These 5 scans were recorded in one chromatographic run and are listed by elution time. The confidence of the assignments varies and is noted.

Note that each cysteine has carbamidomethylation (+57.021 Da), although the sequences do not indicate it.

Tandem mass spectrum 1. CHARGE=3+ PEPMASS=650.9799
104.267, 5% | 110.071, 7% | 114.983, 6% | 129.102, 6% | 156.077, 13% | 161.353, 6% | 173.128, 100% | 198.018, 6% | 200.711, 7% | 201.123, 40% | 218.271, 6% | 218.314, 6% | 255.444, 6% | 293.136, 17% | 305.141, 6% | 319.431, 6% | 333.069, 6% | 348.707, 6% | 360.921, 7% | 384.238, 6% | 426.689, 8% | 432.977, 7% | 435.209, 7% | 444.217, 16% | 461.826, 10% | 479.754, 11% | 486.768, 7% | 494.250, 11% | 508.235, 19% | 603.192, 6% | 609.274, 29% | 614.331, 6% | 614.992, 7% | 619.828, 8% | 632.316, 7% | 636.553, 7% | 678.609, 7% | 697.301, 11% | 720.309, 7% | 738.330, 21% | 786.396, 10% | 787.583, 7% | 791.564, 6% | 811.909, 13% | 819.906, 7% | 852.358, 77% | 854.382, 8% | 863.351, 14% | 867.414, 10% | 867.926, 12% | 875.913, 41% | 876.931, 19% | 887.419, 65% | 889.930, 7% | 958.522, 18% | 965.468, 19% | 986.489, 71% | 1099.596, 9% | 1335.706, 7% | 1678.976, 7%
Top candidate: TVETRDGQVINETSQHH [secure, 99%]
Calculated monoisotopic mass: 1949.9191 Da
Annotation: 173.128 = a2; 852.358 = y7; 986.489 = b9; 887.419 = b8; 875.913 = y15^2; 201.123 = b2; 609.274 = y5; 738.330 = y6; 508.235 = y4; 293.136 = y2; 444.217 = b8^2; 156.077 = y1; 1099.596 = b10; 426.689 = y7^2; 720.309 = y6-18; 110.071 = imm(H); 435.209 = b8-18^2; 889.930 = b16-17^2; 305.141 = y5^2

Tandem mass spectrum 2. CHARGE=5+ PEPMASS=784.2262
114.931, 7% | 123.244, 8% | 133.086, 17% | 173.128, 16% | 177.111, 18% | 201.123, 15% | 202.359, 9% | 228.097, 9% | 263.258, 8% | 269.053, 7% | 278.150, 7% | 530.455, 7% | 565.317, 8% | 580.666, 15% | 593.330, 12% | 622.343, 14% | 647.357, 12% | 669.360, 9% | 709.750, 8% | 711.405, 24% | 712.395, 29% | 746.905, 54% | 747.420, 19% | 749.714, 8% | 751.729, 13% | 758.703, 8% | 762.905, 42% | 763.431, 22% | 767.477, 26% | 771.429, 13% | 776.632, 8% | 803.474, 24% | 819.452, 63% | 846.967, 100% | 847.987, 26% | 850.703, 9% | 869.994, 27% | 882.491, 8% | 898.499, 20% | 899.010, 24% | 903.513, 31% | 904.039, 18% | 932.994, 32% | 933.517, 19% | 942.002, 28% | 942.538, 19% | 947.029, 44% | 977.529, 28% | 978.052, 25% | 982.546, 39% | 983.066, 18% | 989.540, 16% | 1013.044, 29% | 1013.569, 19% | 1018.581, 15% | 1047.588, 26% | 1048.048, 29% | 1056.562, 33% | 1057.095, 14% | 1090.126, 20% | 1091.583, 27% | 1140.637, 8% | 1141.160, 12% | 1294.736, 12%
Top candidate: KIANPVEGSSGRQVTITGSAASISLAQYLINARLSSEK [probable, 90%]
Calculated monoisotopic mass: 3916.1018 Da
Annotation: 846.967 = y15^2; 819.452 = b16^2; 746.905 = y13^2; 947.029 = y17^2; 762.905 = b15^2; 982.546 = y18^2; 1056.562 = b22^2; 932.994 = b19-18^2; 903.513 = y16^2; 1048.048 = b22-17^2; 1013.044 = b21^2; 712.395 = b14^2; 942.002 = b19^2; 977.529 = b20^2; 898.499 = b18^2; 173.128 = internal VT-28; 201.123 = internal VT; 647.357 = y11^2

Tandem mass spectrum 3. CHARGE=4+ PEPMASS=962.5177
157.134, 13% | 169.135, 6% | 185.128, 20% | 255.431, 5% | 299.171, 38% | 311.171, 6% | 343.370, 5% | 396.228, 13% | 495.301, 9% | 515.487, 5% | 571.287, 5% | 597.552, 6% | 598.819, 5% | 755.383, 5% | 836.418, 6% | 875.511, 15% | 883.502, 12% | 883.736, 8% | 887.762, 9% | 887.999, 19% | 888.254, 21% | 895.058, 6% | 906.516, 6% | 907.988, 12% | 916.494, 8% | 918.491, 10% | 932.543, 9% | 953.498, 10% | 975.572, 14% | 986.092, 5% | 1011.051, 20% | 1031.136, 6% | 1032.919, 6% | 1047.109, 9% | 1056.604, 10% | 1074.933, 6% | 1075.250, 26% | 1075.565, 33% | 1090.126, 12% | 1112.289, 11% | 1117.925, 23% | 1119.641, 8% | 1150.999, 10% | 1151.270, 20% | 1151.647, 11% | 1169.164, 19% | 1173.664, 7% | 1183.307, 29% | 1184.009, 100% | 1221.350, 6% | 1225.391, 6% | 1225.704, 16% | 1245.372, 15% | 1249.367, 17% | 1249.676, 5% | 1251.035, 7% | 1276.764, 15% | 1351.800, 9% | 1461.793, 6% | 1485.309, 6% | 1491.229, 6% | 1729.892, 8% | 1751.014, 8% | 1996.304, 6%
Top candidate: IANPVEGSSGRQVTITGSAASISLAQYLINARLSSEKG picked at isotope +1 [uncertain, 55%]
Annotation: 299.171 = b3; 1183.307 = y35^3; 1117.925 = y33^3; 185.128 = b2; 1011.051 = y19^2; 157.134 = a2; 396.228 = b4; 495.301 = b5; 1461.793 = y13-17; 311.171 = internal NPV

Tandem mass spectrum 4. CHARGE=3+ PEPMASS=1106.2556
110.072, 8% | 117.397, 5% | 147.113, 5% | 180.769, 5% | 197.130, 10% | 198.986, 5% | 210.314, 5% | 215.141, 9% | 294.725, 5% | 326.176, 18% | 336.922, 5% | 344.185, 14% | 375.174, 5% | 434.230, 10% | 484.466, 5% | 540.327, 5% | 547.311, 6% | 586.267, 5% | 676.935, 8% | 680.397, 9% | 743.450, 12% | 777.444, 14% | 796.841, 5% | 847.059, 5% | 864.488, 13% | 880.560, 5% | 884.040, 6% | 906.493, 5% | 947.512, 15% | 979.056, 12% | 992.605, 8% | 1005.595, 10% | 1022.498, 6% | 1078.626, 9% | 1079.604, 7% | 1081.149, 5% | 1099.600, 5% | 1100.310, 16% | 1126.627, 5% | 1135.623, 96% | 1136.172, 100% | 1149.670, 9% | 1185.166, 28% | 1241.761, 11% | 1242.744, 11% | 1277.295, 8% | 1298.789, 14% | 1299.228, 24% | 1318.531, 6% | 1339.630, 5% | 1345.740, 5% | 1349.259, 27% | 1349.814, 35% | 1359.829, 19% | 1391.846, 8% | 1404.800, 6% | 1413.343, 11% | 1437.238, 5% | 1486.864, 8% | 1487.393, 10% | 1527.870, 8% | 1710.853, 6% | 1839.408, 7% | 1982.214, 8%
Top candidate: LTEFQTN(+0.98)LVPYPRIHFPLATYAPVISAEK [uncertain, 45%]; or LTEFQ(+0.98)TNLVPYPRIHFPLATYAPVISAEK [outside chance, 35%]; or LTEFQTNLVPYPRIHFPLATYAPVISAEK picked at isotope +1 [outside chance, 10%]
Annotation, assuming the first: 1135.623 = y20^2; 1185.166 = y21^2; 1299.228 = y23^2; 326.176 = b3-18; 344.185 = b3; 743.450 = y7; 197.130 = b2-18; 434.230 = y4; 680.397 = y13^2; 215.141 = b2; 110.072 = imm(H); 547.311 = y5; 147.113 = y1; 1126.627 = y20-18^2

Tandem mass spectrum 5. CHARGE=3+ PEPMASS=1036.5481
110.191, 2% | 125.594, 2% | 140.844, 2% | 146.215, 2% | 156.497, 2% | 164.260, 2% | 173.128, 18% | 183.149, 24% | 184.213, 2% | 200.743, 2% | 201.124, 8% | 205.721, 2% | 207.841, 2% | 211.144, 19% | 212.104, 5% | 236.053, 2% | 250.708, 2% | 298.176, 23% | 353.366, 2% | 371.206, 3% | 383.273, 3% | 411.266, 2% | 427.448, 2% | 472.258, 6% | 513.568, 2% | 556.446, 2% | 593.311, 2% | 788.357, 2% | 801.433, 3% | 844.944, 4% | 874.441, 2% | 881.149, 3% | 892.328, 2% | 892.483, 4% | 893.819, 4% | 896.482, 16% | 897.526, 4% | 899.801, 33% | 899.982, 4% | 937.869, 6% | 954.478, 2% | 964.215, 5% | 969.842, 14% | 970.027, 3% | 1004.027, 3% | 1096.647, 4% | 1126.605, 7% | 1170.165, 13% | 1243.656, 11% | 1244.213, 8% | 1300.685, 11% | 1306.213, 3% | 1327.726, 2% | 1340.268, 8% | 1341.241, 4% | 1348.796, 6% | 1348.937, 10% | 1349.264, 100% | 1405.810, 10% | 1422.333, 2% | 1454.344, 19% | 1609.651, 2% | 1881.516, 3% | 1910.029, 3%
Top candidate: SLPLPNFSSLNLRETNLDSLPLVDTHSK [probable, 90%]
Calculated monoisotopic mass: 3106.6299 Da
Annotation: 298.176 = b3; 173.128 = a2; 896.482 = y8; 1300.685 = y23^2; 1243.656 = y22^2; 201.124 = b2; 1126.605 = y20^2; 472.258 = y4; 892.483 = b16^2; 371.206 = y3; 411.266 = b4

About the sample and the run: Sampled organism(s): Homo sapiens. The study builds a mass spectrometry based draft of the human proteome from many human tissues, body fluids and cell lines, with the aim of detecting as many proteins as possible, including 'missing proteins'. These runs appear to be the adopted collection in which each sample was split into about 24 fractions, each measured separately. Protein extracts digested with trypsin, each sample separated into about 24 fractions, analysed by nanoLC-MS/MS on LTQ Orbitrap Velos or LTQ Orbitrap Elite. Ion dissociation was performed by HCD.